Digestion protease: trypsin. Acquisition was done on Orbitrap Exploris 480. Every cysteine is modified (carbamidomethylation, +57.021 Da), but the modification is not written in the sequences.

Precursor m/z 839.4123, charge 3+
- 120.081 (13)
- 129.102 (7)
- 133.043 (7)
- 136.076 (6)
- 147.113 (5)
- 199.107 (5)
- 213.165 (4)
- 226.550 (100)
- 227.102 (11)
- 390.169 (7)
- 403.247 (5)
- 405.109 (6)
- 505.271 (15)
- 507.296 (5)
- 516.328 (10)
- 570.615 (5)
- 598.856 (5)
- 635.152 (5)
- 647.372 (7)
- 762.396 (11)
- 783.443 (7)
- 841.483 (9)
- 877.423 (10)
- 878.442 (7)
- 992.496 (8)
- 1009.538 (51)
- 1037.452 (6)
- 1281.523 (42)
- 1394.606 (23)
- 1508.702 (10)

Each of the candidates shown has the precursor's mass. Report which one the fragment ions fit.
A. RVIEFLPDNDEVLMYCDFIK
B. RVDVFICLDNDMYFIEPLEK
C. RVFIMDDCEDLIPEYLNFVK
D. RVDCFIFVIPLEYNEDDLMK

Select C (RVFIMDDCEDLIPEYLNFVK).

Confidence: very high
Matched peaks:
  120.081 b2-NH3^2
  129.102 y1-H2O
  133.043 imm C(cam)
  136.076 imm Y
  147.113 y1
  199.107 int PE-CO
  227.102 int PE
  390.169 int PEY
  403.247 b3
  405.109 int DCE
  505.271 y8^2
  507.296 y4
  516.328 b4
  647.372 b5
  762.396 b6
  783.443 y6
  877.423 b7
  1009.538 y8
  1037.452 b8
  1281.523 b10
  1394.606 b11